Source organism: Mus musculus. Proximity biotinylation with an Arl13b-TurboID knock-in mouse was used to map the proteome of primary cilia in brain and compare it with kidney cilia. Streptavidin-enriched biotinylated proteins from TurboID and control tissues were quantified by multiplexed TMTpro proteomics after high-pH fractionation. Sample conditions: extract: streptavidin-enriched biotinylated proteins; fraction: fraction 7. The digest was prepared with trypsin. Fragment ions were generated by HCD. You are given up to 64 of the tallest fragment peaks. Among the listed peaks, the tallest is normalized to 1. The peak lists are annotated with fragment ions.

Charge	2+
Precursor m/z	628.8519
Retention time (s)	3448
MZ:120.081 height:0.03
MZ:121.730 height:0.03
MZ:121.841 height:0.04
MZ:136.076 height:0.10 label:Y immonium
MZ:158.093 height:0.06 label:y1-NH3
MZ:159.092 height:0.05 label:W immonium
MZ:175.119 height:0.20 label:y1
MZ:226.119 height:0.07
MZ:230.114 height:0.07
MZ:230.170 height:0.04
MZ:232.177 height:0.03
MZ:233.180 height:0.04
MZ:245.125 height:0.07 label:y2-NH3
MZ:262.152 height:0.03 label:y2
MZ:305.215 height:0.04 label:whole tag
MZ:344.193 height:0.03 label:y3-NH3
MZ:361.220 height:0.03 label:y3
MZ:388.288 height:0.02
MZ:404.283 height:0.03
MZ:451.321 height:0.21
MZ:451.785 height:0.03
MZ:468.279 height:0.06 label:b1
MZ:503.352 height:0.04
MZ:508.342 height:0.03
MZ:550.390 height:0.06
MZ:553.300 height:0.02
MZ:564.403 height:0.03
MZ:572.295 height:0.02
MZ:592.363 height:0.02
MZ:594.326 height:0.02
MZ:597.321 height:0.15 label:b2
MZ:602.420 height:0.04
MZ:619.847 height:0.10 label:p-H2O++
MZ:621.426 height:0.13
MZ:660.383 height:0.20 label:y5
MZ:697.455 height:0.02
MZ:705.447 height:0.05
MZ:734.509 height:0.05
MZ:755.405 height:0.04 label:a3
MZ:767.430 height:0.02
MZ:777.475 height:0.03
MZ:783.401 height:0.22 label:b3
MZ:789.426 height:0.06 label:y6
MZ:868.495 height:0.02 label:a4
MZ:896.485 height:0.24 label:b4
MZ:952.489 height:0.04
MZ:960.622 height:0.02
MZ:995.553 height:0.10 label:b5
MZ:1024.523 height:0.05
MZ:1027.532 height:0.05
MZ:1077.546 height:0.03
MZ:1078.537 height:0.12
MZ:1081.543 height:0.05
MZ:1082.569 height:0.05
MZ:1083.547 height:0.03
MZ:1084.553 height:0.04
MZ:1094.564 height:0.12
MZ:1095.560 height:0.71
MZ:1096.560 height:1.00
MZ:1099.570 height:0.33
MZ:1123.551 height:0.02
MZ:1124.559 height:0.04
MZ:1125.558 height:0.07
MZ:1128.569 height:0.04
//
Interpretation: [TMTpro]-YEWLVSR
Reliability: 99%
Mods: a TMTpro tag on the N-terminus | Elemental formula: C53[13C]7H90N12[15N]2O15 | Precursor error: +0.5 ppm | Bonds covered: 6 of 6 | From protein: Rho GTPase-activating protein 35 (Arhgap35, Q91YM2) | Protein positions: 277-283 | Organism: Mus musculus | Neutral mass: 1255.689 Da | Order not shown by the fragments: none